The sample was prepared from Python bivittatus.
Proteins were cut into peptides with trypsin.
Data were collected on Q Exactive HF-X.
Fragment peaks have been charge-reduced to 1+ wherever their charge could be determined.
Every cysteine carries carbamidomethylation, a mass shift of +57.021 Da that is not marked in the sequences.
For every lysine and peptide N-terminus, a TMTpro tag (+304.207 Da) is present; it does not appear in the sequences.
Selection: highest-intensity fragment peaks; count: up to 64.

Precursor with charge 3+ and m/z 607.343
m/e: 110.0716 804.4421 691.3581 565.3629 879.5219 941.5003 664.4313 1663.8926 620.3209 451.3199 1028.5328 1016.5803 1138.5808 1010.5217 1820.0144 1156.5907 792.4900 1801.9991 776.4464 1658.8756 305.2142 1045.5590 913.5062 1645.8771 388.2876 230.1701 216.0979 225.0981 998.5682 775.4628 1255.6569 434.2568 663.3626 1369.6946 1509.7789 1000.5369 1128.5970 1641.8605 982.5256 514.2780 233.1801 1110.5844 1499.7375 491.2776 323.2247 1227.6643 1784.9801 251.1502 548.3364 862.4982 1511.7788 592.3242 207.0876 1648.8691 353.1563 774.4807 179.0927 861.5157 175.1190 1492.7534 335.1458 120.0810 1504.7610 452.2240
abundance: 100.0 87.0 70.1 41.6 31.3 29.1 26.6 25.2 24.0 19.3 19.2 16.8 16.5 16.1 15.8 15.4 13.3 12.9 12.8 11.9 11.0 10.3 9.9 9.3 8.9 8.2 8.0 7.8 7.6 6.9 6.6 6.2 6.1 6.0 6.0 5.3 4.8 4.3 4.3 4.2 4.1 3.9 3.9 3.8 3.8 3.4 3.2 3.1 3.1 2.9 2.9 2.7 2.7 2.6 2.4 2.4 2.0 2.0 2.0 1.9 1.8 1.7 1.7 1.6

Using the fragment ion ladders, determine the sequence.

Precursor (3+) at m/z 607.343: neutral mass 1819.007 Da.

y series, C-terminal residue first, counted from water plus a proton (19.018):
y1 451.3199: +432.3021 = K(+304.21)
y2 565.3629: +114.0430 = N
y3 664.4313: +99.0684 = V
y4 792.4900: +128.0587 = Q
y5 879.5219: +87.0319 = S
y6 1016.5803: +137.0584 = H
Intact peptide (MH+) less the final y ion: 803.43 = residues not identified by this step

The b series goes from the N-terminus, and its starting value is a proton (1.007):
b1 434.2568: +433.2495 = E with the terminal +304.21
b2 491.2776: +57.0208 = G
b3 620.3209: +129.0433 = E
b4 691.3581: +71.0372 = A
b5 804.4421: +113.0840 = L/I
b6 941.5003: +137.0582 = H
b7 1028.5328: +87.0325 = S
b8 1156.5907: +128.0579 = Q
b9 1255.6569: +99.0662 = V
b10 1369.6946: +114.0377 = N
Final b -> MH+ less water: 432.31 = K(+304.21)

The matched sequence, EGEALHSQVNK, has a theoretical mass of 1819.009 Da. The ladders do not distinguish L from I.

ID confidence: confident, 99%
Fragment assignments:
110.07	immonium H
207.09	int HS-H2O
216.10	int SQ
225.10	int HS
251.15	int LH
305.21	intact tag
335.15	int HSQ-H2O
353.16	int HSQ
434.26	b1+
451.32	y1+
452.22	int HSQV
491.28	b2+
548.34	y2-NH3+
565.36	y2+
592.32	a3+
620.32	b3+
663.36	a4+
664.43	y3+
691.36	b4+
774.48	y4-H2O+
775.46	y4-NH3+
776.45	a5+
792.49	y4+
804.44	b5+
861.52	y5-H2O+
862.50	y5-NH3+
879.52	y5+
913.51	a6+
941.50	b6+
998.57	y6-H2O+
1000.54	a7+
1010.52	b7-H2O+
1016.58	y6+
1028.53	b7+
1128.60	a8+
1138.58	b8-H2O+
1156.59	b8+
1227.66	a9+
1255.66	b9+
1369.69	b10+
1820.01	prec+